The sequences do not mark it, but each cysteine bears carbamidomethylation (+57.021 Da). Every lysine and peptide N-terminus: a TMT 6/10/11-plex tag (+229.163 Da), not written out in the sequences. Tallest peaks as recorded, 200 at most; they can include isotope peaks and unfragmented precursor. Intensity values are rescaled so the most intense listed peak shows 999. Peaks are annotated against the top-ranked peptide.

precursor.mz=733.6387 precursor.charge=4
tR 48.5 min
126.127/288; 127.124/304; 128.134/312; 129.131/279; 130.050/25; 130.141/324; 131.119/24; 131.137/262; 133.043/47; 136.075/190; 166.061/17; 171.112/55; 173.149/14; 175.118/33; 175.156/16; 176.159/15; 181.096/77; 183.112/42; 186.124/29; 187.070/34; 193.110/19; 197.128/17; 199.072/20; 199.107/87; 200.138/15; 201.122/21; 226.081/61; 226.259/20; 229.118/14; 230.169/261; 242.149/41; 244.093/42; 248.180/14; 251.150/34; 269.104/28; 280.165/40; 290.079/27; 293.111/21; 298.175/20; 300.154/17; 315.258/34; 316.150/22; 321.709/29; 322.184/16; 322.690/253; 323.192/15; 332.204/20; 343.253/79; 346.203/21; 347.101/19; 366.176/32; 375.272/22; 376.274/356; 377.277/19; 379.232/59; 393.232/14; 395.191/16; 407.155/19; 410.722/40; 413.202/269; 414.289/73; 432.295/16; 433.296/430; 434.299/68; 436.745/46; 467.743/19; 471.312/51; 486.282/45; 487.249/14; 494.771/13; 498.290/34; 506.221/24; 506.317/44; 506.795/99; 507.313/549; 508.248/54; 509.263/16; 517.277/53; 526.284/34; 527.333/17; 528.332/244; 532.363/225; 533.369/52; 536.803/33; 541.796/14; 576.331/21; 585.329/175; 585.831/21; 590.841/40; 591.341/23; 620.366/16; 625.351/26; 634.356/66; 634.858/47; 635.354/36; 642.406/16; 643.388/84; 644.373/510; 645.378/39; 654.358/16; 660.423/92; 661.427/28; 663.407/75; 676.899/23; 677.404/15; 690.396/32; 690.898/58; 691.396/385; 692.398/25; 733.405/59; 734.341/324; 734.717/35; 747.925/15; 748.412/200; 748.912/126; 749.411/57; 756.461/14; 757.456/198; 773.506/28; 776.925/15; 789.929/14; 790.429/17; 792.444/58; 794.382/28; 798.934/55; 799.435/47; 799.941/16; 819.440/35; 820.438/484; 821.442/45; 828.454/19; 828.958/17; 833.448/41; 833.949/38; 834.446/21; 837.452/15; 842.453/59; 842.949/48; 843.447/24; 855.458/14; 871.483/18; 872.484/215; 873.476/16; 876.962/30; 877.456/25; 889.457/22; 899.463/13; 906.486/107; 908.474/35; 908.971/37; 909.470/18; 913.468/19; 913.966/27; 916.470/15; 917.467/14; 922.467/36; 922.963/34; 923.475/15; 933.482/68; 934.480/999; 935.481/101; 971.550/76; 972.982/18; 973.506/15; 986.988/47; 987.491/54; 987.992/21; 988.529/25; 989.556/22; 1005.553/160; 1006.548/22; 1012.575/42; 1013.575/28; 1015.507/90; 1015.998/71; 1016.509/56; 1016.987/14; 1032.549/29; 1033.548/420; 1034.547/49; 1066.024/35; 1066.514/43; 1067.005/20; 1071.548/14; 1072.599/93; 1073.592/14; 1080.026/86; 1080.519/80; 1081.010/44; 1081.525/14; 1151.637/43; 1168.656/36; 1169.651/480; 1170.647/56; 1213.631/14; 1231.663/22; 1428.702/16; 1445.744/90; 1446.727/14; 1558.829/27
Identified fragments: 376.274 y1, 433.296 y2, 532.363 y3, 660.423 y4, 773.506 y5, 393.232 b1, 1012.575 b4, 506.795 b4²⁺, 590.841 b6²⁺, 634.356 b7²⁺, 690.898 b8²⁺, 748.412 b9²⁺, 798.934 b10²⁺, 842.453 b11²⁺, 922.467 b12²⁺, 986.988 b13²⁺, 1015.507 b14²⁺, 1080.026 b15²⁺, 625.351 b7-H2O²⁺, 789.929 b10-H2O²⁺, 790.429 b10-NH3²⁺, 833.448 b11-H2O²⁺, 913.468 b12-H2O²⁺, 300.154 int. GEL, 316.150 int. SID, 347.101 int. CEG, 133.043 C(cam) immonium, 136.075 Y immonium, 230.169 cleaved tag, 126.127 reporter ion, 127.124 reporter ion, 128.134 reporter ion, 129.131 reporter ion, 130.141 reporter ion, 131.137 reporter ion, 377.277 y1+i, 434.299 y2+i, 533.369 y3+i, 591.341 b6²⁺+i, 634.858 b7²⁺+i, 635.354 b7²⁺+2i, 661.427 y4+i, 748.912 b9²⁺+i, 749.411 b9²⁺+2i, 799.435 b10²⁺+i, 799.941 b10²⁺+2i, 833.949 b11-H2O²⁺+i, 834.446 b11-H2O²⁺+2i, 842.949 b11²⁺+i, 843.447 b11²⁺+2i, 913.966 b12-H2O²⁺+i, 922.963 b12²⁺+i, 987.491 b13²⁺+i, 987.992 b13²⁺+2i, 1013.575 b4+i, 1080.519 b15²⁺+i
Interpretation: YDFKPASIDTSCEGELQVGK, 0.99
Modified residues: only the fixed ones | Molecular formula: C121[13C]12H210N27[15N]3O41S | Calculated mass: 2930.5304 Da | Intensity explained: 35% | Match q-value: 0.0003 | From protein: ELL-associated factor 1 (EAF1, Q96JC9) | Protein's organism: Homo sapiens | Observed mass: 2930.526 Da

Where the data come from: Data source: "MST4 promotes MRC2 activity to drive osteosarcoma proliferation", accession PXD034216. Species: Homo sapiens. Sample details: strain: SaOS-2; material: osteosarcoma cells; tmt mix: MST4 overexpression and empty vector control, three replicates each. Protein cleavage by trypsin. Acquired on Orbitrap Fusion with HCD.